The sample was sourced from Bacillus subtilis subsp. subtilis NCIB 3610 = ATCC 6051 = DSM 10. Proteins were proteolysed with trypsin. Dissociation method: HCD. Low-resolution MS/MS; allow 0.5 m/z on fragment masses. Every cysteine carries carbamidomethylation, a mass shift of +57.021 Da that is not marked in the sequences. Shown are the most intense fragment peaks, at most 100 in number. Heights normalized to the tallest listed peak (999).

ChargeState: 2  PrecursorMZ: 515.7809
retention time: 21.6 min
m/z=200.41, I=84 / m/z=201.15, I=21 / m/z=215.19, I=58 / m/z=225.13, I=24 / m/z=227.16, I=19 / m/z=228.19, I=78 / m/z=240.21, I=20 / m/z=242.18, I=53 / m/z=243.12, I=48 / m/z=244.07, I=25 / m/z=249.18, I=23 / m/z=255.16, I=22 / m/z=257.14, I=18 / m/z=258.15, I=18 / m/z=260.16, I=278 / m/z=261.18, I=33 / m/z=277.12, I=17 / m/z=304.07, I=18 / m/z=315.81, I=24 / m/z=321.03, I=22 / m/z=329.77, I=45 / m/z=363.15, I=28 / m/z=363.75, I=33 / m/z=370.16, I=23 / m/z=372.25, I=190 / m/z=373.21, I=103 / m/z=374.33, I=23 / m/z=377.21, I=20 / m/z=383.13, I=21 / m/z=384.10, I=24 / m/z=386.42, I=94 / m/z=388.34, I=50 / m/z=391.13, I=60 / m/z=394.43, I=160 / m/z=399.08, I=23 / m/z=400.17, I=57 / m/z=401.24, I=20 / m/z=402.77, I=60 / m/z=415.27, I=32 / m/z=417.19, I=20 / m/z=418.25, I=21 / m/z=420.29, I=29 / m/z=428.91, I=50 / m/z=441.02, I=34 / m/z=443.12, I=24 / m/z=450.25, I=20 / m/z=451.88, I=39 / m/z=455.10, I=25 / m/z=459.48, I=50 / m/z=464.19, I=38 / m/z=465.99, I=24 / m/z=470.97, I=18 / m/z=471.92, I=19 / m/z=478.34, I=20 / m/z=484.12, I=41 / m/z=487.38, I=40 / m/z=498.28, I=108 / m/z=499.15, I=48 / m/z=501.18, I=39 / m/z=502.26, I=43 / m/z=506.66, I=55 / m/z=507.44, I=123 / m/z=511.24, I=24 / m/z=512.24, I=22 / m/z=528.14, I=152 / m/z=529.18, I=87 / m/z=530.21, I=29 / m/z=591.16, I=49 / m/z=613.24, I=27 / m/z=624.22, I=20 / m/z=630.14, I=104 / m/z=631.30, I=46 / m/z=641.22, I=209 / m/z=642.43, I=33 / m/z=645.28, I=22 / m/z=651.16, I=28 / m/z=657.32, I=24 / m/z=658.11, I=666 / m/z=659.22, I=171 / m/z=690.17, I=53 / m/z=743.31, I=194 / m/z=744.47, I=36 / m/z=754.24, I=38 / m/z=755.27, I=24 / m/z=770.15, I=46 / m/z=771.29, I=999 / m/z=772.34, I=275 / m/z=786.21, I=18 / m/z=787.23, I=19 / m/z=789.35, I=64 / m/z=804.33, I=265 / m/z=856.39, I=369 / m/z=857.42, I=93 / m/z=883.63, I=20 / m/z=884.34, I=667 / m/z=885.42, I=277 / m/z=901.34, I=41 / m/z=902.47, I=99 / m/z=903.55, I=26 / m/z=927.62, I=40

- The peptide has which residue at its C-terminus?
  Lysine (K)

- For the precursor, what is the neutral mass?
  The m/z less the proton mass (1.00728), all multiplied by 2, is 1029.547 Da.

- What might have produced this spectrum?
  GADREELLK
Probability: 99%

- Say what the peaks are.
  771.29 (b7), 884.34 (b8), 658.11 (b6), 856.39 (a8), 260.16 (y2), 772.34 (b7 M+1), 641.22 (b6-NH3), 743.31 (a7), 659.22 (b6 M+1), 394.43 (y6^2), 373.21 (y3), 902.47 (y7), 386.42 (b7^2), 529.18 (b5), 400.17 (b4), 502.26 (y4), 754.24 (b7-NH3), 530.21 (b5 M+1), 903.55 (y7 M+1), 511.24 (b5-H2O), 374.33 (y3 M+1), 383.13 (b4-NH3), 401.24 (b4 M+1)

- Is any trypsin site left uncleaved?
  n = 1; after R4.